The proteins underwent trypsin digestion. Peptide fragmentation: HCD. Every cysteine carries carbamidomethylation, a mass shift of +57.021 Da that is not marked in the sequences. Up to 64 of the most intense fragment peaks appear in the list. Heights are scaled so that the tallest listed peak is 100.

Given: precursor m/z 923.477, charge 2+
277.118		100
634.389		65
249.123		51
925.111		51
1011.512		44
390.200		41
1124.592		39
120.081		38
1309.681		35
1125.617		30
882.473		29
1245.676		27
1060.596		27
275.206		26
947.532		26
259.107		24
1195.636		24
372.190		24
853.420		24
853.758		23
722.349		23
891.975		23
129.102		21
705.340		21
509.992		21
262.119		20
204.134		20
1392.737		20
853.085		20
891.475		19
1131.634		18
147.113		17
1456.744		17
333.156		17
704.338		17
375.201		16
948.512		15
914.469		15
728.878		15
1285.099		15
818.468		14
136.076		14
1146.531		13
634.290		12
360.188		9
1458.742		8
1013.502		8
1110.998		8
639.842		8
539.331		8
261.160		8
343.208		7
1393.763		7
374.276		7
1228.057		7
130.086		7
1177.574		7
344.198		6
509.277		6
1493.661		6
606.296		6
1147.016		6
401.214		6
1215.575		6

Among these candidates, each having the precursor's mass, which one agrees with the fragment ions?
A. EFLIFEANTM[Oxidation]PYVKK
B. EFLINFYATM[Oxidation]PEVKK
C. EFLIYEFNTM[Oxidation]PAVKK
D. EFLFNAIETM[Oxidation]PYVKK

Option D. Totals of matched b and y ions: 9 for A, 7 for B, 7 for C and 14 for D.

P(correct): 99%
Peak identities:
- immonium F, 120.08
- y1-H2O, 129.10
- y1-NH3, 130.09
- immonium Y, 136.08
- y1, 147.11
- a2, 249.12
- b2-H2O, 259.11
- internal-FL, 261.16
- internal-FN, 262.12
- y2, 275.21
- b2, 277.12
- internal-FNA, 333.16
- internal-PYV, 360.19
- b3-H2O, 372.19
- y3, 374.28
- internal-LFN, 375.20
- b3, 390.20
- b5-NH3, 634.29
- y5, 634.39
- b6-H2O, 704.34
- b6, 722.35
- y12^2, 728.88
- y7, 882.47
- precursor-CH4SO^2, 891.48
- precursor-CH4SO^2 M+1, 891.98
- precursor-H2O^2, 914.47
- y8, 1011.51
- y9-CH4SO, 1060.60
- y9, 1124.59
- y10-CH4SO, 1131.63
- y10, 1195.64
- y11-CH4SO, 1245.68
- y11, 1309.68
- y12, 1456.74